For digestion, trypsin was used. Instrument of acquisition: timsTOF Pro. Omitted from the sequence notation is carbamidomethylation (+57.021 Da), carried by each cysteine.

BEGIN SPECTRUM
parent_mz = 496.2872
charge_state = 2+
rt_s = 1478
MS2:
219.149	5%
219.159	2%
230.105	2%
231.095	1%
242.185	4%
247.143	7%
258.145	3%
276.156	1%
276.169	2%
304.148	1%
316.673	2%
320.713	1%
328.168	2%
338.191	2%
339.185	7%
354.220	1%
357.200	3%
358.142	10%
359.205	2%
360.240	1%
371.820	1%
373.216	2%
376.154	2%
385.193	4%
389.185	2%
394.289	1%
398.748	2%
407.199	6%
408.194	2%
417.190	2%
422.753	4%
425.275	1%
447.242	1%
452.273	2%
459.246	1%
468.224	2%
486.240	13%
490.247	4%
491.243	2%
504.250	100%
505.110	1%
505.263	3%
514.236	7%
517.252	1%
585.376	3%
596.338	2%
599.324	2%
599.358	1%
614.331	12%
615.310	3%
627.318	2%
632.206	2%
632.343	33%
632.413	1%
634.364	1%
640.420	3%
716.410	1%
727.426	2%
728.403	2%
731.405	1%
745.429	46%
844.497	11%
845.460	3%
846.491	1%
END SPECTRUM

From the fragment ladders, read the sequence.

The precursor at m/z 496.2872 with charge 2+ has a neutral mass of 990.560 Da.

y ladder from the C-terminus, baseline water + proton = 19.018:
y2 276.156: +257.138 = a mass that would fit E + K, or R + T
y3 407.199: +131.043 = M
y4 504.250: +97.051 = P
y5 632.343: +128.093 = K
y6 745.429: +113.086 = L/I
y7 844.497: +99.068 = V
Beyond the last y ion, up to the whole peptide (MH+): 147.07 = F

Starting from a proton (1.007), the b series reads from the N-terminus:
b2 247.143: +246.136 = a mass that would fit F + V
b ion 585.376: +338.233 = a stretch that the mass alone does not identify
b ion 716.410: +131.034 = M
b ion 845.460: +129.050 = E
From the end of the b ladder to the whole peptide (MH+, less water): 128.10 = K

Matched to FVIKPMEK, 990.557 Da calc. The mass differences alone cannot distinguish L from I.

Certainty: almost certain, 99%
Ions assigned:
ion	m/z
y2	276.156
y3	407.199
y4	504.250
y5	632.343
y5(2+)	316.673
y6	745.429
y6(2+)	373.216
y7	844.497
y7(2+)	422.753
b2	247.143
b5	585.376
b6	716.410
b7	845.460
y2-18	258.145
y3-18	389.185
y4-18	486.240
y5-18	614.331
y5-17	615.310
y6-18	727.426
y6-17	728.403
a2	219.149
int IK	242.185
int PME	358.142